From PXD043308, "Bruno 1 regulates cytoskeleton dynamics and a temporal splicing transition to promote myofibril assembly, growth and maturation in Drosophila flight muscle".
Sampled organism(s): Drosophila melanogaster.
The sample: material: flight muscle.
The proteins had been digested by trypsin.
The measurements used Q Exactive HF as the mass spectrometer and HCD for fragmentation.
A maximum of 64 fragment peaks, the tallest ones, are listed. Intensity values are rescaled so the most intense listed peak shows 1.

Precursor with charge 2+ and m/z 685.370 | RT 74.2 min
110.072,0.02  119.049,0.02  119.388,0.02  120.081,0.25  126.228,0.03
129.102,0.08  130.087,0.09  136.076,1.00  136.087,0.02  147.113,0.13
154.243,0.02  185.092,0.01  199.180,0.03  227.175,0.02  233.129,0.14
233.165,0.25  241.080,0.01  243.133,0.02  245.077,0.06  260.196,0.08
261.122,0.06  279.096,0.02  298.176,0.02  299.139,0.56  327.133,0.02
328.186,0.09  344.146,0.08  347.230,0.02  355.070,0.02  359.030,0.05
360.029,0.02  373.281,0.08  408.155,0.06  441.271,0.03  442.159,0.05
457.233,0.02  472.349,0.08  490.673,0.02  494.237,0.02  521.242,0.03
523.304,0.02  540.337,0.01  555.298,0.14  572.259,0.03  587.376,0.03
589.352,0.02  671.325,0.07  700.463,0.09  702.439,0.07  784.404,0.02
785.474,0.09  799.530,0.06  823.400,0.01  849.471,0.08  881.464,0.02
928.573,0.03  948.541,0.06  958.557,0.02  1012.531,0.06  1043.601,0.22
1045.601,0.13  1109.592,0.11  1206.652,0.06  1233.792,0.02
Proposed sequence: YYDEVLDVLLK (99%)
Modifications: none; Cleavages seen: 10 of 10; Species: Drosophila melanogaster; Observed mass: 1368.725 Da; Residues the ladder does not order: none
Ions assigned:
129.102,y1-H2O
130.087,y1-NH3
136.076,imm. Y
147.113,y1
199.180,int(LL-CO)
227.175,int(LL)
245.077,int(DE)
260.196,y2
279.096,int(YD)
299.139,a2
327.133,b2
328.186,int(VLD)
344.146,int(DEV)
373.281,y3
441.271,int(LDVL)
442.159,b3
457.233,int(DEVL)
472.349,y4
587.376,y5
700.463,y6
799.530,y7
928.573,y8
1043.601,y9
1206.652,y10